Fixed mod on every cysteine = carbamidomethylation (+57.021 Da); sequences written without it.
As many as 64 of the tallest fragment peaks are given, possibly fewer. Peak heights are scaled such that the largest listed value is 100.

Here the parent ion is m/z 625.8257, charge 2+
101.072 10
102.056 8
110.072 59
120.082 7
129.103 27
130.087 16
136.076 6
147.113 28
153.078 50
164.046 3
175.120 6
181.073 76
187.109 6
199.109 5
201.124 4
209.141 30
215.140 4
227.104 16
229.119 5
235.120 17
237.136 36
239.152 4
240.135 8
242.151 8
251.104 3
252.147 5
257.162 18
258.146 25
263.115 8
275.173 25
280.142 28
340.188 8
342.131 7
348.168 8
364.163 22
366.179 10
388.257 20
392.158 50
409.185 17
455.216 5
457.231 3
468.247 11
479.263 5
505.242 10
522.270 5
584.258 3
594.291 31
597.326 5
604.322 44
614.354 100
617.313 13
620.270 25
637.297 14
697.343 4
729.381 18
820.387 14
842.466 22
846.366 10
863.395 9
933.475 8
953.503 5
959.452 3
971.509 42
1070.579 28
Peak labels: 147.113 [y1]; 275.173 [y2]; 388.257 [y3]; 614.354 [y5]; 729.381 [y6]; 842.466 [y7]; 971.509 [y8]; 1070.579 [y9]; 181.073 [b1]; 280.142 [b2]; 409.185 [b3]; 522.270 [b4]; 637.297 [b5]; 863.395 [b7]; 129.103 [y1-18]; 130.087 [y1-17]; 257.162 [y2-18]; 258.146 [y2-17]; 597.326 [y5-17]; 953.503 [y8-18]; 153.078 [a1]; 252.147 [a2]; 617.313 [precursor-17^2]; 199.109 [int PE-28]; 201.124 [int VE-28]; 227.104 [int PE]; 229.119 [int VE]; 242.151 [int IQ]; 340.188 [int PEI]; 342.131 [int DPE]; 455.216 [int EIDP]; 457.231 [int VEID]; 468.247 [int PEIQ]; 101.072 [imm Q]; 102.056 [imm E]; 110.072 [imm H]
ID: [+43.0058]-HVEIDPEIQK
Confidence: 0.99
Mods: carbamylation on the N-terminus; Elemental formula: C54H87N15O19; Monoisotopic mass: 1249.6303 Da; Precursor mass error: +5.3 ppm; Bond coverage: 8 of 9; Source protein: Keratin, type II cytoskeletal 4 (KRT4, P19013); Organism: Homo sapiens; Observed mass: 1249.637 Da; Order not fixed by the main ion series: P6-E7

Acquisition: The sample was obtained from Homo sapiens. The sample: material: saliva; clinical group: healthy; fraction: 8. Fragmentation | HCD.